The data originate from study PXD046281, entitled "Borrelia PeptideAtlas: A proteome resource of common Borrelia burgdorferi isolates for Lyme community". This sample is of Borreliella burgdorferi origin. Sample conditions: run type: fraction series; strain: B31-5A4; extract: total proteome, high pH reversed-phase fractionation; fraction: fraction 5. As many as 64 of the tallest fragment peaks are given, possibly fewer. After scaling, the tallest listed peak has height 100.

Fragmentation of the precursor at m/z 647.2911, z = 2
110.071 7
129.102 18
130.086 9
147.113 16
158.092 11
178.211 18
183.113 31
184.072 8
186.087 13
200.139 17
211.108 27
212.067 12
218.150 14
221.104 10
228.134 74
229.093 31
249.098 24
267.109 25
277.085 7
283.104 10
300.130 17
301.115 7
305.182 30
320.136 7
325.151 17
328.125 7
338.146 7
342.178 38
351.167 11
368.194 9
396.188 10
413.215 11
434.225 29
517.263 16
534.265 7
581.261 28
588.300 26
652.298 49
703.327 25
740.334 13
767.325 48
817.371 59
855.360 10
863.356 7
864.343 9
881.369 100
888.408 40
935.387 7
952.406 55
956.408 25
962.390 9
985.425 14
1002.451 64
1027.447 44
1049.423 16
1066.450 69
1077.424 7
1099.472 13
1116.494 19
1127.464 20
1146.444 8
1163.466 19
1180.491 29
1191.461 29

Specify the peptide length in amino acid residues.
It contains 12 residues.

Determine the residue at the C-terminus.
Lysine, i.e. K.

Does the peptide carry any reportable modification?
Yes, it bears oxidation on M8.

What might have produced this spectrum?
* INNANDAM[Oxidation]ESAK - 99%

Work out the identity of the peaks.
129.10 y1-H2O+, 130.09 y1-NH3+, 147.11 y1+, 158.09 NA-CO internal, 186.09 NA internal, 200.14 a2+, 211.11 b2-NH3+, 218.15 y2+, 228.13 b2+, 229.09 NN internal, 277.09 M[Oxidation]E internal, 300.13 NNA internal, 301.12 AND internal, 305.18 y3+, 325.15 b3-NH3+, 342.18 b3+, 396.19 b4-NH3+, 413.22 b4+, 434.23 y4+, 517.26 y5-CH4SO+, 581.26 y5+, 588.30 y6-CH4SO+, 652.30 y6+, 703.33 y7-CH4SO+, 767.33 y7+, 817.37 y8-CH4SO+, 863.36 y8-H2O+, 864.34 y8-NH3+, 881.37 y8+, 888.41 y9-CH4SO+, 935.39 y9-NH3+, 952.41 y9+, 1002.45 y10-CH4SO+, 1049.42 y10-NH3+, 1066.45 y10+, 1116.49 y11-CH4SO+, 1163.47 y11-NH3+, 1180.49 y11+

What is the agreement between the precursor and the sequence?
The mass error is +0.7 ppm, as the calculated m/z is 647.2906.

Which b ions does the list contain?
b2, b3 and b4.